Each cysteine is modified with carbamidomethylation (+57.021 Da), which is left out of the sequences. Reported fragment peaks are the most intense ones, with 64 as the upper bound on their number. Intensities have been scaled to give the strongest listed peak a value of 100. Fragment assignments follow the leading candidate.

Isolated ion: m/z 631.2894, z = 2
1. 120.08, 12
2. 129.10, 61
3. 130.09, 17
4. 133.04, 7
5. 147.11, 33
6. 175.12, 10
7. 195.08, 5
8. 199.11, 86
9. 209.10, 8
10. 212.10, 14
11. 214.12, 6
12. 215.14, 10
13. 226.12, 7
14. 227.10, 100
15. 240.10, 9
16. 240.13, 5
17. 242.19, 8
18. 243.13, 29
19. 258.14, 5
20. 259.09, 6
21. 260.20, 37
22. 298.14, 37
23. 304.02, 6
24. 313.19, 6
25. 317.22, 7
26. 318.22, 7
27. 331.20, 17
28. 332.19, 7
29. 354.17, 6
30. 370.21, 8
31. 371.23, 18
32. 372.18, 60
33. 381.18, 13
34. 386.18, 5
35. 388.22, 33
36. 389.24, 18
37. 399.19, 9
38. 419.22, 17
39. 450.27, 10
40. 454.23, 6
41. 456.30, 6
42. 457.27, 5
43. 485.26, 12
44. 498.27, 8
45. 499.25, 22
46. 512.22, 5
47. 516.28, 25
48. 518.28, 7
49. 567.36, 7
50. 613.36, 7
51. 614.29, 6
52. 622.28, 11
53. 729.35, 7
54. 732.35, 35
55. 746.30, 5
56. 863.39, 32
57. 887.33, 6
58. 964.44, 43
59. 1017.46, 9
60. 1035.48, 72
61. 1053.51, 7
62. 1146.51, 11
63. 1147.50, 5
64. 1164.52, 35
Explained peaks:
y1	147.11
y3	331.20
y4	388.22
y5	516.28
y7	732.35
y8	863.39
y9	964.44
y10	1035.48
y11	1164.52
b2	227.10
b3	298.14
b4	399.19
b7	746.30
y1-H2O	129.10
y1-NH3	130.09
y3-H2O	313.19
y4-H2O	370.21
y5-H2O	498.27
y5-NH3	499.25
y10-H2O	1017.46
y11-H2O	1146.51
y11-NH3	1147.50
b4-H2O	381.18
b5-H2O	512.22
a2	199.11
prec-H2O 2+	622.28
Possible identities:
- PEATMTDQGPSK	0.99
Modifications: none
Chemical formula: C51H84N14O21S
Monoisotopic mass: 1260.5656 Da
Error: -1.1 ppm
Explained intensity: 64%
Cleavages seen: 9 of 11
Protein match: NACHT, LRR and PYD domains-containing protein 5 (NLRP5, P59047)
Location: 154-165
Organism: Homo sapiens
Precursor neutral mass: 1260.564 Da
Termini: one end was not made by the enzyme

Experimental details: Origin (species): Homo sapiens. Experimental condition: material: oocyte (single cell); time: metaphase II; treatment: in vitro maturation. Protease for the digest: trypsin. MS instrument: Q Exactive HF | fragmentation: HCD.